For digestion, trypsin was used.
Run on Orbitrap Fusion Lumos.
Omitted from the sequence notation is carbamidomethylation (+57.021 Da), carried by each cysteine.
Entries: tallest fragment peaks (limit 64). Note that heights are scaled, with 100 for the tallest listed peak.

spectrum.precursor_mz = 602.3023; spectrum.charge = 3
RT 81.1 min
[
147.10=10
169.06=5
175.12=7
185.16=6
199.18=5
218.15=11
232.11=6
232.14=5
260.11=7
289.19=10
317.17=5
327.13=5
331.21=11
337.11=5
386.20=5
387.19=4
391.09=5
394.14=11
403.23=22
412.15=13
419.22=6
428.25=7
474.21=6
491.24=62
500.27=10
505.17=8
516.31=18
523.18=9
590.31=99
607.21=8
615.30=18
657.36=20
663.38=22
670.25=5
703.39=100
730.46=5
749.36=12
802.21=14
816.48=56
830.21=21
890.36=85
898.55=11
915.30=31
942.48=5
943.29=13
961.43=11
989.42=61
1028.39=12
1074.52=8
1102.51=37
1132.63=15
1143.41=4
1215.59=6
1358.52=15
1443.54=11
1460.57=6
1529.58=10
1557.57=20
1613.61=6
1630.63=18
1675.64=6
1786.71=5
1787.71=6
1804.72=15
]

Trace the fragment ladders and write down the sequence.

Converting the precursor at m/z 602.3023 (3+) to neutral mass gives 1803.885 Da.

y ladder, starting at 19.018 for water plus a proton, read from the C-terminus:
y1 175.12: +156.10 = R
y2 232.14: +57.02 = G
y3 331.21: +99.07 = V
y4 491.24: +160.03 = C(+57.02)
y5 590.31: +99.07 = V
y6 703.39: +113.08 = L/I
y7 816.48: +113.09 = L/I
Taking the last y ion from MH+ leaves 988.41 = a stretch of undetermined residues

The b ladder begins at 1.007 (a proton) and is read from the N-terminus:
b? 387.19: +386.18 = a stretch of undetermined residues
b? 500.27: +113.08 = L/I
b? 615.30: +115.03 = D
b? 890.36: +275.06 = maybe C(+57.02) + D; order not shown
b? 989.42: +99.06 = V
b? 1102.51: +113.09 = L/I
b? 1215.59: +113.08 = L/I

The steps fix (386.18 Da)LD(275.06 Da)VLLVCVGR, where a mass stands for residues that they leave open. Mass does not tell L from I, so L stands for either.

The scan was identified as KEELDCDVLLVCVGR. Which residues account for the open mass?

KEE weighs 386.180, for the gap of 386.18.
C[Carbamidomethyl]D weighs 275.058, for the gap of 275.06.
Whole peptide: calculated 1803.886 Da, measured 1803.885.

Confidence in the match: almost certain
Interpreted peaks: {"y1": 175.12, "y2": 232.14, "y3": 331.21, "y4": 491.24, "y5": 590.31, "y6": 703.39, "y7": 816.48, "b3": 387.19, "b4": 500.27, "b5": 615.30, "b7": 890.36, "b8": 989.42, "b9": 1102.51, "b10": 1215.59, "y4-NH3": 474.21, "a8": 961.43, "internal VC-CO": 232.11, "internal VC": 260.11, "internal DCD": 391.09}